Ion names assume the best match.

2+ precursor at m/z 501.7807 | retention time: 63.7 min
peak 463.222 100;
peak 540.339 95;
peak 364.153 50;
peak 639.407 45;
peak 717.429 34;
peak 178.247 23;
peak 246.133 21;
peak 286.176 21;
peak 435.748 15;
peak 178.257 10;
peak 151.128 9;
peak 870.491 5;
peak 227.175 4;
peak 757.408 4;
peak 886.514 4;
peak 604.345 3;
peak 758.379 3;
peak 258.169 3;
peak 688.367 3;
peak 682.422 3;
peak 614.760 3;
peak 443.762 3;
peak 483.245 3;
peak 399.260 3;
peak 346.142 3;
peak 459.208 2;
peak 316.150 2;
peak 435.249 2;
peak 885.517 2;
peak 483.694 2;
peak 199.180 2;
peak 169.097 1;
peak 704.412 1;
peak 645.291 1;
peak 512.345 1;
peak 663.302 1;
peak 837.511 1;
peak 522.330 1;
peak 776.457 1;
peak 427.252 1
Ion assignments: 364.153 [y3 +PTM[Oxidation]]; 463.222 [y4 +V]; 663.302 [y6 +AE]; 227.175 [b2 +IL]; 540.339 [b5 +LAE]; 639.407 [b6 +V]; 837.511 [b8 +PT]; 346.142 [y3-H2O]; 645.291 [y6-H2O]; 758.379 [y7-H2O]; 522.330 [b5-H2O]; 199.180 [a2]; 512.345 [a5]; 427.252 [int LLAE]
Peptide: ILLAEVPTM[Oxidation] 0.99
Modifications: oxidation on M9 | Elemental formula: C45H79N9O14S | Calculated monoisotopic mass: 1001.5467 Da | Share of listed intensity explained: 63% | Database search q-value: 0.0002

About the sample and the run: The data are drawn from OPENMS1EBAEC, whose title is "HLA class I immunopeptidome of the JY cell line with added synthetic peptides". Biological source: Homo sapiens. Conditions of this sample: strain: JY cell line. No digest: the peptides were measured without adding a protease. Precursor fragmentation: CID.